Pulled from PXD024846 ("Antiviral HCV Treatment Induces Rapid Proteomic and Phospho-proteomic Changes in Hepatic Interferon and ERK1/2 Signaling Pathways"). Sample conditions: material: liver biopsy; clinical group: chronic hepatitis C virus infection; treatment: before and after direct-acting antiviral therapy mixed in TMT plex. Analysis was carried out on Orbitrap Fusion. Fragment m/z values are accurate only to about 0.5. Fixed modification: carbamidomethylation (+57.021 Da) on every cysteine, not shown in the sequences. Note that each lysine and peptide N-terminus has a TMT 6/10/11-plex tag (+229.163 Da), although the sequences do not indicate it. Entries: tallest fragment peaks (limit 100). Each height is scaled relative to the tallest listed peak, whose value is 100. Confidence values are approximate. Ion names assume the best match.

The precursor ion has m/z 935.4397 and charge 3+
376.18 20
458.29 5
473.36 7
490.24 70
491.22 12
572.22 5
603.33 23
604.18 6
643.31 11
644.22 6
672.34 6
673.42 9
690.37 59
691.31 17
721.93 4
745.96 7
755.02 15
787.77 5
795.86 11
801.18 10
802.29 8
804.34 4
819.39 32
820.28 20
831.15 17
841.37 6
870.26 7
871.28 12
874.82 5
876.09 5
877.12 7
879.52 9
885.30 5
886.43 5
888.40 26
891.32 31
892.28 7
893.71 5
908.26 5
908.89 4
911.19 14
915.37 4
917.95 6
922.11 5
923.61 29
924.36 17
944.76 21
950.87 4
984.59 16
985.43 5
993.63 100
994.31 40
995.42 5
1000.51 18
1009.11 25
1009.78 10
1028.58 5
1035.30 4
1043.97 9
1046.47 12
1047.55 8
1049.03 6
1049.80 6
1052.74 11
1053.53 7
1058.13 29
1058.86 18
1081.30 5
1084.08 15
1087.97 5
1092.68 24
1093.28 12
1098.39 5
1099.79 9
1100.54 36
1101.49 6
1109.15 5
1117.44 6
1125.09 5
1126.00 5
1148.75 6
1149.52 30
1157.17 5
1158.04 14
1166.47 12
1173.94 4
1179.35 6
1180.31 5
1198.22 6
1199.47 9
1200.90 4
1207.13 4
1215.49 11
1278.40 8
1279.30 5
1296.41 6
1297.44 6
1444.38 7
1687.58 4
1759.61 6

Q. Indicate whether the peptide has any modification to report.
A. Yes, specifically phosphorylation on S5 and oxidation on M11.

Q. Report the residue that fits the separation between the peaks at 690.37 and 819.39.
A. Gap of 129.02 observed, consistent with residue mass 129.04 for glutamate (E).

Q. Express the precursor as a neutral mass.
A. It is 2803.297 Da, since (m/z − 1.00728) × 3 gives that value.

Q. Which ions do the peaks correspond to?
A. y1+ +K = 376.18, y2+ +N = 490.24, y3+ +L = 603.33, y4+ +S = 690.37, y5+ +E = 819.39, y7+ +NL = 1046.47, y11++ = 755.02, y12++ +V = 804.34, y19++ = 1173.94, b2+ +DI = 458.29, b3+ +N = 572.22, b4+ +A = 643.31, b10+ = 1296.41, b13+ +M(+15.99)DE = 1687.58, b16++ +ANL = 993.63, b17++ +E = 1058.13, b19++ +SL = 1158.04, b20++ +N = 1215.49, y7-H2O+ = 1028.58, y8-NH3+ = 1100.54, y15-H2O++ = 924.36, y19-H3PO4++ = 1125.09, b6-H3PO4+ = 841.37, b7-H2O+ = 1035.30, b8-NH3+ = 1093.28, b9-H2O+ = 1179.35, b14-H3PO4++ = 831.15, b16-H3PO4++ = 944.76, b16-H2O++ = 984.59, b17-H3PO4++ = 1009.11, b18-H3PO4++ = 1052.74, b18-H2O++ = 1092.68, b19-H3PO4++ = 1109.15, b20-H3PO4++ = 1166.47, b11-H3PO4++ or y4-NH3+ = 673.42, b14-H2O++ or b14-NH3++ = 871.28, y2+ M+1 = 491.22, y3+ M+1 = 604.18, b4+ M+1 = 644.22, y4+ M+1 = 691.31, y5+ M+1 = 820.28, y7+ M+1 = 1047.55, b10+ M+1 = 1297.44

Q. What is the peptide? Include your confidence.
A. DINAS(+79.97)ENGSVM(+15.99)DEANLESLNK
Confidence: probable, 90%
Alternatives: DINASENGS(+79.97)VM(+15.99)DEANLESLNK [outside chance, 5%]
The doubt is over which residue is modified.

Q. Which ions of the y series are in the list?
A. y1, y2, y3, y4, y5, y7, y11, y12 and y19.

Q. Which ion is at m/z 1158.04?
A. m/z: 1158.04 | Ion: b19++ | Description: the first 19 residues (DINASENGSVMDEANLESL), charge 2+

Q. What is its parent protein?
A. Solute carrier organic anion transporter family member 1B1 (SLCO1B1, Q9Y6L6), residues 655 to 675.

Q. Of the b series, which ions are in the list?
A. b2, b3, b4, b10, b13, b16, b17, b19 and b20.